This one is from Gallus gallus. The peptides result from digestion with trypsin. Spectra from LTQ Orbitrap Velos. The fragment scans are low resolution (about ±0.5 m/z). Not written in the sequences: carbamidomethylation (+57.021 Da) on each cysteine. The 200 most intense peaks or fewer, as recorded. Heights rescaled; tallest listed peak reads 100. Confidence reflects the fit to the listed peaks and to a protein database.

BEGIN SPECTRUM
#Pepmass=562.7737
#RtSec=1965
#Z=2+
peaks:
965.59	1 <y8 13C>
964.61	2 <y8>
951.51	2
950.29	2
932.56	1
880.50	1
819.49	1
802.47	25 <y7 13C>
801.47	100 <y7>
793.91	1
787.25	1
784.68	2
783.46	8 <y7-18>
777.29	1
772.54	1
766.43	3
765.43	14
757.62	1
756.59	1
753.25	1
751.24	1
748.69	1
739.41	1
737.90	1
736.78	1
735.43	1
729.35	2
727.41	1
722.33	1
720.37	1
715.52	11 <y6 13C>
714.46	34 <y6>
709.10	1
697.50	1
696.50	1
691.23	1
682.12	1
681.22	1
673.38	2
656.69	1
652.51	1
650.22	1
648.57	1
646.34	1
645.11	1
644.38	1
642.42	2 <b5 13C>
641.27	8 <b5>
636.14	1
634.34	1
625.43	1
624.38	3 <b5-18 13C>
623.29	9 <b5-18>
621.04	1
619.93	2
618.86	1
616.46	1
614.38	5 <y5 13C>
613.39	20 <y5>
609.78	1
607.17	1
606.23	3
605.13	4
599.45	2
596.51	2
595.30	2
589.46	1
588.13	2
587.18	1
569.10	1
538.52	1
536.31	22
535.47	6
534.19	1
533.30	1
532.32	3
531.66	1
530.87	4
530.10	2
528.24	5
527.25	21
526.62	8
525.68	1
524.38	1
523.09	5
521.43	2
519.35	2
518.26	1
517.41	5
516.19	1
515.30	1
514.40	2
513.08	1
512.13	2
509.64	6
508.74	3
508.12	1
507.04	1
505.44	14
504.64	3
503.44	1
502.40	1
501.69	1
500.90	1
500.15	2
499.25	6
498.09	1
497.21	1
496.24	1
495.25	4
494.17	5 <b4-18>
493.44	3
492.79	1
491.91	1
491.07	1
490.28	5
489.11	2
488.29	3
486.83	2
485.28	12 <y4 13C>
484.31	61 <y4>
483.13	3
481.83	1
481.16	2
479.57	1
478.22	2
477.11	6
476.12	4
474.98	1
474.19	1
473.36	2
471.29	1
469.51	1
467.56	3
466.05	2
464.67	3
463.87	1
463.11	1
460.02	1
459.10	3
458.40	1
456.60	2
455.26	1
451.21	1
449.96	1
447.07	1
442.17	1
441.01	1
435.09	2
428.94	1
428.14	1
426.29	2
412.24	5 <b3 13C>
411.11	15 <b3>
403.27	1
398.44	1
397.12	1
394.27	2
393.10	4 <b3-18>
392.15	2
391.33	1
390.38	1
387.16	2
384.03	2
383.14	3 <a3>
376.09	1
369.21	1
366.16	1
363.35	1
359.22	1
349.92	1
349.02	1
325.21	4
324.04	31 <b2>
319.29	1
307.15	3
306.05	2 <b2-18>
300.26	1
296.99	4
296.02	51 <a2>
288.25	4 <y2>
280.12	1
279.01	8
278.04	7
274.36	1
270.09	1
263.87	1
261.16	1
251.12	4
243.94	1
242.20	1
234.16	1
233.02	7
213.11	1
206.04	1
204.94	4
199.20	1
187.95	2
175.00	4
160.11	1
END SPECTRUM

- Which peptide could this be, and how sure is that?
  CYSTEPVLR (99%)

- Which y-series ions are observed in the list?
  y2, y4, y5, y6, y7 and y8.

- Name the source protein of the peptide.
  Vitellogenin-2 (VTG2, P02845), residues 1781 to 1789.

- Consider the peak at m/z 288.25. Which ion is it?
  You are looking at y2 at m/z 288.25, which corresponds to the last 2 residues (LR), charge 1+.